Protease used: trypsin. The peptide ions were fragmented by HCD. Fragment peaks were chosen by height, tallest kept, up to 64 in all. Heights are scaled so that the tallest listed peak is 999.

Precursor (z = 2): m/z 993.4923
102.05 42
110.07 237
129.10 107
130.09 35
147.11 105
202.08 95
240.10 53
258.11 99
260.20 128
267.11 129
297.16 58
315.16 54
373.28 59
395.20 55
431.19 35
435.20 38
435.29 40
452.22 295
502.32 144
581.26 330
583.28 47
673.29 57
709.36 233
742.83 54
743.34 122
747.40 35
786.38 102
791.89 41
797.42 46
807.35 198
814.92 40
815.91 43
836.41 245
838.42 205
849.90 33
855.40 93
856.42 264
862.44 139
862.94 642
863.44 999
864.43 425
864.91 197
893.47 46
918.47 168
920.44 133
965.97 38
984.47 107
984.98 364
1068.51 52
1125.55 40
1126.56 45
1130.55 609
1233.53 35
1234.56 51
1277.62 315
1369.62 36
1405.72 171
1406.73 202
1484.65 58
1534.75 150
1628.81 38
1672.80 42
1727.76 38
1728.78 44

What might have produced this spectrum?
#1 NSIHEKFPDATEDELLK, firm, 99%

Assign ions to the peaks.
imm(E) at 102.05 | imm(H) at 110.07 | y1-H2O at 129.10 | y1-NH3 at 130.09 | y1 at 147.11 | b2 at 202.08 | y2 at 260.20 | int(HE) at 267.11 | b3-H2O at 297.16 | b3 at 315.16 | y3 at 373.28 | int(HEK) at 395.20 | int(FPDA) at 431.19 | b4-NH3 at 435.20 | b4 at 452.22 | y4 at 502.32 | b5 at 581.26 | b6 at 709.36 | b13++ at 742.83 | b14++ at 807.35 | y14++ at 836.41 | b7-H2O at 838.42 | b7 at 856.42 | y8 at 918.47 | b16++ at 920.44 | precursor-H2O++ at 984.47 | precursor-NH3++ at 984.98 | b9 at 1068.51 | y10 at 1130.55 | y11 at 1277.62 | b12 at 1369.62 | y12 at 1405.72 | y12 M+1 at 1406.73 | b13 at 1484.65 | y13 at 1534.75

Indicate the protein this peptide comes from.
Ras GTPase-activating-like protein IQGAP2 (IQGAP2, Q13576), residues 1082 to 1098.

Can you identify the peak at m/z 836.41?
The ion y14++ accounts for m/z 836.41: the last 14 residues (HEKFPDATEDELLK), charge 2+.

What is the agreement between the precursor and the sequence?
Expected m/z 993.4944; deviation -2.1 ppm.